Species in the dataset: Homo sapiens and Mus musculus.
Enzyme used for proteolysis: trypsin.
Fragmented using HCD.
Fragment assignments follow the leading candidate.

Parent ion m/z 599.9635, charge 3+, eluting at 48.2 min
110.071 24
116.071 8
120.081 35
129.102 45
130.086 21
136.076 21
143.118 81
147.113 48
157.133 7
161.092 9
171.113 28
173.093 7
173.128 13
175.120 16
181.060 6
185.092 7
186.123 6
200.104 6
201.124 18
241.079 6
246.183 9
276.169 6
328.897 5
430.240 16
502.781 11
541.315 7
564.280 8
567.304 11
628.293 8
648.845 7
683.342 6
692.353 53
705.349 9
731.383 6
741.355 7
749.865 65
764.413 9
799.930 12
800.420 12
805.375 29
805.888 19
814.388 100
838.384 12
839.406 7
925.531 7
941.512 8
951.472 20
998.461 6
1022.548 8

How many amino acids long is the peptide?
The peptide has 16 residues.

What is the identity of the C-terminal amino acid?
R (arginine).

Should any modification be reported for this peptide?
The answer is no.

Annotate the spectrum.
175.120 y1, 430.240 y4, 502.781 y9 2+, 567.304 y10 2+, 692.353 y12 2+, 749.865 y13 2+, 814.388 y14 2+, 171.113 b2, 683.342 y12-H2O 2+, 741.355 y13-NH3 2+, 805.375 y14-H2O 2+, 143.118 a2, 120.081 imm. F, 136.076 imm. Y

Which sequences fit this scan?
* GLEDSYEGRLTFPTGR [99%]

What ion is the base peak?
m/z 814.388 is assigned as y14 2+, that is, the last 14 residues (EDSYEGRLTFPTGR), charge 2+.